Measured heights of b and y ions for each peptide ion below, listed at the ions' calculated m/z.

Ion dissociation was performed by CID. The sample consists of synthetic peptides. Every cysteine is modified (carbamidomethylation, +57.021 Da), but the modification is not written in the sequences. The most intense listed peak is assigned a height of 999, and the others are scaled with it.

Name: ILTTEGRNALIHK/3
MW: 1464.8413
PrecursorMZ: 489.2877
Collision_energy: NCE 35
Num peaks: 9
199.132 90 y3++
227.175 80 b2
454.775 40 y8++
478.762 40 b9++
519.296 20 y9++
569.820 60 y10++
620.344 999 y11++
660.375 30 b12++
676.886 120 y12++

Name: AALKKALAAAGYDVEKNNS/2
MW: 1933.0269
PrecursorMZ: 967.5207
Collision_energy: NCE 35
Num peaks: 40
334.136 20 y3
384.261 20 b4
455.298 30 b10++
462.231 150 y4
512.355 110 b5
513.230 20 y9++
548.749 10 y10++
565.340 60 b12++
583.393 130 b6
584.267 30 y11++
591.273 110 y5
622.854 30 b13++
672.388 20 b14++
690.342 180 y6
696.477 240 b7
711.847 30 y14++
736.909 80 b15++
767.514 390 b8
775.894 40 y15++
800.956 310 b16++
805.369 130 y7
838.551 340 b9
839.942 130 y16++
857.978 160 b17++
896.484 90 y17++
909.588 420 b10
914.999 999 b18++
932.002 70 y18++
1025.453 390 y9
1096.491 310 y10
1129.673 210 b12
1167.528 330 y11
1238.565 330 y12
1244.700 290 b13
1343.768 210 b14
1351.649 180 y13
1422.686 230 y14
1472.811 260 b15
1550.781 120 y15
1600.906 80 b16

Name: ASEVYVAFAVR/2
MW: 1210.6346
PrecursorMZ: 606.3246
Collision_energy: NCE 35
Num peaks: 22
175.119 70 y1
274.187 270 y2
288.119 110 b3
331.703 10 y6++
345.224 360 y3
387.187 270 b4
413.235 30 y7++
462.769 50 y8++
492.293 829 y4
527.290 90 y9++
550.251 400 b5
563.330 649 y5
570.806 110 y10++
649.319 360 b6
662.398 609 y6
720.356 519 b7
825.462 999 y7
867.425 240 b8
924.530 200 y8
938.462 320 b9
1037.530 260 b10
1053.573 50 y9

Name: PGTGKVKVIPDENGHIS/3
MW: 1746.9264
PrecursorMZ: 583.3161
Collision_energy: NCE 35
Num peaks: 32
219.134 30 y2
256.129 20 b3
313.151 10 b4
334.708 10 b7++
356.193 10 y3
384.242 40 b8++
413.214 20 y4
434.693 340 y8++
440.784 330 b9++
441.246 190 b5
489.311 40 b10++
491.235 60 y9++
527.257 60 y5
540.314 40 b6
546.824 50 b11++
611.346 30 b12++
654.351 30 y12++
656.300 50 y6
668.409 60 b7
696.878 110 b14++
718.399 30 y13++
746.910 20 y14++
765.407 999 b15++
767.477 60 b8
771.327 50 y7
797.433 70 y15++
821.949 30 b16++
825.944 70 y16++
868.380 450 y8
880.561 190 b9
981.464 20 y9
1080.532 10 y10

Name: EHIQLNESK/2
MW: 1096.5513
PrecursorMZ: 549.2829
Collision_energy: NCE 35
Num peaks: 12
234.145 294 y2
267.109 353 b2
363.187 118 y3
380.193 294 b3
477.230 470 y4
484.762 294 y8++
508.251 59 b4
590.314 588 y5
621.336 59 b5
718.373 999 y6
831.457 999 y7
864.421 176 b7

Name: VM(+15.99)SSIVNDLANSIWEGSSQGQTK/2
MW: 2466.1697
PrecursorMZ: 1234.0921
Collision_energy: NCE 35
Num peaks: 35
433.241 60 y4
534.259 40 b5
561.299 30 y5
610.799 20 y11++
633.328 50 b6
648.331 130 y6
711.336 20 y13++
735.363 80 y7
746.855 10 y14++
747.371 40 b7
792.385 380 y8
803.397 10 y15++
862.398 60 b8
921.427 400 y9
975.482 50 b9
1046.519 110 b10
1067.524 40 y20++
1107.506 999 y10
1111.040 70 y21++
1160.562 160 b11
1184.558 60 y22++
1220.591 180 y11
1247.594 20 b12
1307.623 360 y12
1360.678 130 b13
1421.666 440 y13
1492.703 370 y14
1546.757 70 b14
1605.787 150 y15
1675.800 100 b15
1720.814 120 y16
1819.853 50 b17
1834.857 240 y17
1906.885 10 b18
1933.925 170 y18

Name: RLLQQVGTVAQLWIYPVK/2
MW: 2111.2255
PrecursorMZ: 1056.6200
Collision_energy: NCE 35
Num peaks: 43
343.234 260 y3
383.277 10 b3
498.303 10 b9++
506.297 300 y4
511.335 40 b4
533.822 20 b10++
559.324 20 y9++
597.851 70 b11++
619.381 90 y5
639.394 60 b5
654.393 170 b12++
659.382 30 y11++
737.427 20 y13++
738.462 220 b6
747.433 190 b13++
795.484 70 b7
801.456 20 y14++
803.975 170 b14++
805.461 180 y6
865.485 10 y15++
885.507 120 b15++
896.531 80 b8
918.545 80 y7
922.027 50 y16++
934.033 70 b16++
978.569 50 y17++
983.567 120 b17++
995.600 210 b9
1046.603 50 y8
1066.637 80 b10
1117.641 110 y9
1194.695 180 b11
1216.709 30 y10
1307.779 390 b12
1317.757 30 y11
1374.778 100 y12
1473.846 60 y13
1493.859 290 b13
1601.905 20 y14
1606.943 749 b14
1729.964 10 y15
1770.006 999 b15
1966.127 30 b17

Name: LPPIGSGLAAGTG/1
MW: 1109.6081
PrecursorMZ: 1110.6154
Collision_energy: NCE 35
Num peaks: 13
421.281 20 b4
478.302 20 b5
565.334 30 b6
622.356 140 b7
690.342 100 y9
735.440 410 b8
803.426 10 y10
806.477 609 b9
877.514 999 b10
900.479 559 y11
934.536 270 b11
997.531 519 y12
1035.583 410 b12

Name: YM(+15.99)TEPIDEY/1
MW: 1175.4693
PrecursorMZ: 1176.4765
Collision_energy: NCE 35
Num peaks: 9
426.151 20 y3
541.196 90 b4
636.288 999 y5
638.249 20 b5
751.333 170 b6
765.330 50 y6
866.360 190 b7
995.403 320 b8
1013.413 30 y8